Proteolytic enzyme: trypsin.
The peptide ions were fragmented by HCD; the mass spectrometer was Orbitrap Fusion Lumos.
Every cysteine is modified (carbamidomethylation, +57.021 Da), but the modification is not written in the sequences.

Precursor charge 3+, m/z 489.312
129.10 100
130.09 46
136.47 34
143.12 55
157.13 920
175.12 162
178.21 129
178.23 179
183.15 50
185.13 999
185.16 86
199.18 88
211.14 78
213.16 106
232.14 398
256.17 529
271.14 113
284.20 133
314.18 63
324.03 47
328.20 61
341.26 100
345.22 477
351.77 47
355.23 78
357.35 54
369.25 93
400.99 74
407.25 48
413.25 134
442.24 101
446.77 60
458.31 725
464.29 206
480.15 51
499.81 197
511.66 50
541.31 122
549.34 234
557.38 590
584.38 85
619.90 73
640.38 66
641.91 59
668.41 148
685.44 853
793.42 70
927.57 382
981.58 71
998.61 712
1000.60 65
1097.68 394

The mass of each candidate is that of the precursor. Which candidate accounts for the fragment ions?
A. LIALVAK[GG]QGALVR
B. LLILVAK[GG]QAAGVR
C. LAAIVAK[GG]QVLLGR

Pick C, LAAIVAK[GG]QVLLGR.

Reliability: 0.99
Labelled peaks:
y1 175.12
y2 232.14
y3 345.22
y4 458.31
y5 557.38
y6 685.44
y7 927.57
y7++ 464.29
y8 998.61
y8++ 499.81
y9 1097.68
y9++ 549.34
b2 185.13
b3 256.17
b4 369.25
y3-NH3 328.20
y6-NH3 668.41
y8-NH3 981.58
a2 157.13
a4 341.26
int. IV-CO 185.16
int. IV 213.16
int. AIV 284.20
int. AAIV 355.23
int. VAK[GG] 413.25
int. AK[GG]Q 442.24
int. VAK[GG]Q 541.31